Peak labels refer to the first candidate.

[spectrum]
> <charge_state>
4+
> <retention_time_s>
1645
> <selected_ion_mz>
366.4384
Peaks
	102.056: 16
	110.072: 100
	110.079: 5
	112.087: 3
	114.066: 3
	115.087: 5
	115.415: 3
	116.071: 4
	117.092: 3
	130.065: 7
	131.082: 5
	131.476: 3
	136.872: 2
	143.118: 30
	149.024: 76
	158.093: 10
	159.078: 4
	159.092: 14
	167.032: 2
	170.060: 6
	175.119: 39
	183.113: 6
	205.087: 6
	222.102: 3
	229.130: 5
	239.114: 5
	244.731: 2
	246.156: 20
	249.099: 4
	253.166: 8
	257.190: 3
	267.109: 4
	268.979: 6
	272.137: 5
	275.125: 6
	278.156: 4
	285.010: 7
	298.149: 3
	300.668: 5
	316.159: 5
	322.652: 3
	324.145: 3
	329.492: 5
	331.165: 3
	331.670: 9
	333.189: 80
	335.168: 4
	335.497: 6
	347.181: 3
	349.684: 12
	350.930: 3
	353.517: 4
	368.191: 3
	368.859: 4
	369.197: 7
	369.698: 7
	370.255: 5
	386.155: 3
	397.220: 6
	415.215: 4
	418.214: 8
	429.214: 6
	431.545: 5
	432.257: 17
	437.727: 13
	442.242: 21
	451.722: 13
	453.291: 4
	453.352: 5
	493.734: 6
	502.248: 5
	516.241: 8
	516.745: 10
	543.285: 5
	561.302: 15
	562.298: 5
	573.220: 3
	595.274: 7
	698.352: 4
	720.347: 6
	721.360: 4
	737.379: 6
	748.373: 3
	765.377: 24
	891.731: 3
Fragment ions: 110.07 [imm H], 333.19 [y3], 175.12 [y1], 143.12 [a1], 765.38 [b5], 442.24 [b3], 246.16 [y2], 432.26 [y4], 102.06 [imm E], 561.30 [y5], 159.09 [imm W], 451.72 [b6(2+)], 349.68 [y6(2+)], 516.75 [b7(2+) isotope], 158.09 [y1-NH3], 516.24 [b7(2+)], 418.21 [y7(2+)], 595.27 [internal RDWH], 275.13 [internal HH], 502.25 [y8-H2O(2+)], 431.55 [y10(3+)], 543.29 [y5-H2O], 239.11 [internal HE-CO], 316.16 [y3-NH3], 272.14 [internal RD], 229.13 [y2-NH3], 131.08 [internal SA-CO], 267.11 [internal HE], 159.08 [internal SA], 698.35 [y6], 249.10 [internal HE-H2O], 324.15 [internal WH], 112.09 [imm R-NH3]
Ranking:
1. [Carbamidomethyl]-LRDWHHEVSAR, probable
Modifications: carbamidomethylation on the N-terminus; Chemical formula: C63H95N23O18; Matched intensity: 62%; Cleavages seen: 9 of 10; From protein: PDZ and LIM domain 5 (PDLIM5, A0A4X1UEM1); Residues: 298-308; Organism: Sus scrofa; Precursor neutral mass: 1461.724 Da; Order not fixed by the main ion series: R2-D3

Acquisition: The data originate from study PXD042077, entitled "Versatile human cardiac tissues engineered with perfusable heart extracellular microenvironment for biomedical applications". The sample was taken from Sus scrofa domesticus. Enzyme: trypsin. Instrument: Q Exactive HF (fragmentation by HCD).